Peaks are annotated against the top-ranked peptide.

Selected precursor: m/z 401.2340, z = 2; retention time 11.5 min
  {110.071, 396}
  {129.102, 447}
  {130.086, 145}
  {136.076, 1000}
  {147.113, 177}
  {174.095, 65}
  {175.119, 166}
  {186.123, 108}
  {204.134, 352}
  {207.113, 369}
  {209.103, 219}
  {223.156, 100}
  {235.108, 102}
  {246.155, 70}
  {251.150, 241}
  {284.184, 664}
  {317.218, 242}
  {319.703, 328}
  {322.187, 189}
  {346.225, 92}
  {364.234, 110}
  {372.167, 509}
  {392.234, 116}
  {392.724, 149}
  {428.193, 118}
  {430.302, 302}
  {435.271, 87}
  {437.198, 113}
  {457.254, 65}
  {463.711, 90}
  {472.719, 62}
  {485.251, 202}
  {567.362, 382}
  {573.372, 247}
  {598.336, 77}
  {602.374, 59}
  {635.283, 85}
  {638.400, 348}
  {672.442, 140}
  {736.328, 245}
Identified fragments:
m/z 147.113: y1 +K
m/z 204.134: y2 +G
m/z 317.218: y3 +I
m/z 430.302: y4 +L
m/z 567.362: y5 +H
m/z 284.184: y5^2+
m/z 638.400: y6 +A
m/z 319.703: y6^2+
m/z 235.108: b2 +YA
m/z 372.167: b3 +H
m/z 485.251: b4 +L
m/z 598.336: b5 +I
m/z 129.102: y1-H2O
m/z 130.086: y1-NH3
m/z 186.123: y2-H2O
m/z 207.113: a2
m/z 457.254: a4
m/z 392.724: precursor-NH3^2+
m/z 209.103: int AH
m/z 223.156: int HL-CO
m/z 251.150: int HL
m/z 322.187: int AHL
m/z 364.234: int HLI
m/z 435.271: int AHLI
m/z 110.071: imm(H)
m/z 136.076: imm(Y)
ID: YAHLIGK (0.99)
Theoretical neutral mass: 800.4545 Da; Bond coverage: 6 of 6; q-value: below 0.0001; From protein: Valine--tRNA ligase (valS, B2UMS7); Location: 239-245; Organism: Akkermansia muciniphila; Measured neutral mass: 800.453 Da; Residues the ladder does not order: none

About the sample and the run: Sampled organism(s): Akkermansia muciniphila ATCC BAA-835. Sample details: strain: MucT (ATCC BAA-835); material: cells; medium: basal medium; treatment: vehicle control; time: 21 h. Digestion of the proteins employed trypsin. Instrument: Orbitrap Exploris 480, HCD.